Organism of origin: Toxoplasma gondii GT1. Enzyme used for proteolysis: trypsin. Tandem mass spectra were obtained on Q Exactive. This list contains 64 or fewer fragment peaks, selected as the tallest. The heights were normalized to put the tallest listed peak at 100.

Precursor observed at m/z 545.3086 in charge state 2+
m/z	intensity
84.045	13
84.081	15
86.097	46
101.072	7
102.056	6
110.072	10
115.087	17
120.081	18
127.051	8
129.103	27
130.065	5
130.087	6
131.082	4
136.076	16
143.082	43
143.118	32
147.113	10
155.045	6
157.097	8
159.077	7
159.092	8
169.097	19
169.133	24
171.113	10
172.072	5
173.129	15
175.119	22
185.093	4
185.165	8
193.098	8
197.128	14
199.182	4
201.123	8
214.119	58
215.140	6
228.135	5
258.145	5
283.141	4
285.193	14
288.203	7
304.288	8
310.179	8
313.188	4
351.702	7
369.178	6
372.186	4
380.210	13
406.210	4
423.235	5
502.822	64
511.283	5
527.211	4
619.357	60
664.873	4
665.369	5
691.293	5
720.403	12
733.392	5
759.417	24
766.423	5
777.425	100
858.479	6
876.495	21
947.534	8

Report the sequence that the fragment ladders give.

The uncharged mass of the precursor at m/z 545.3086 (2+) is 1088.603 Da.

The y-ion series, read from the C-terminus, with a start of 19.018 (water plus a proton):
y1 175.119: +156.101 = R
y3 423.235: +248.116 = perhaps F + T (order unknown)
y5 619.357: +196.122 = perhaps P + V (order unknown)
y6 720.403: +101.046 = T
y7 777.425: +57.022 = G
y8 876.495: +99.070 = V
y9 947.534: +71.039 = A
From the last y ion to the whole peptide (MH+): 142.08 = a gap consistent with A + A

b-ion series, N-terminus onward, starting at 1.007 (a proton):
b2 143.082: +142.075 = a gap consistent with A + A
b3 214.119: +71.037 = A
b4 313.188: +99.069 = V

Reading, N- to C-terminus: [142.075]AVGT[196.122][248.116]R (unresolved stretches are given as masses).

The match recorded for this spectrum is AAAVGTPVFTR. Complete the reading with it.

AA weighs 142.074, for the gap of 142.075.
PV weighs 196.121, for the gap of 196.122.
FT weighs 248.116, for the gap of 248.116.
Calculated mass 1088.598 Da; observed 1088.603 Da.

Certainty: 99%
Explained peaks:
a2	115.087
F immonium	120.081
int(VG-CO)	129.103
int(GT-CO)	131.082
b2	143.082
int(AV-CO)	143.118
int(VG)	157.097
int(GT)	159.077
int(PV-CO)	169.133
int(AV)	171.113
y1	175.119
int(PV)	197.128
b3	214.119
int(AVG)	228.135
int(VGT)	258.145
a4	285.193
y5++	310.179
b4	313.188
y6-H2O++	351.702
y7-H2O++	380.210
y3-NH3	406.210
y3	423.235
y5	619.357
y6	720.403
y7-H2O	759.417
y7	777.425
y8-H2O	858.479
y8	876.495
y9	947.534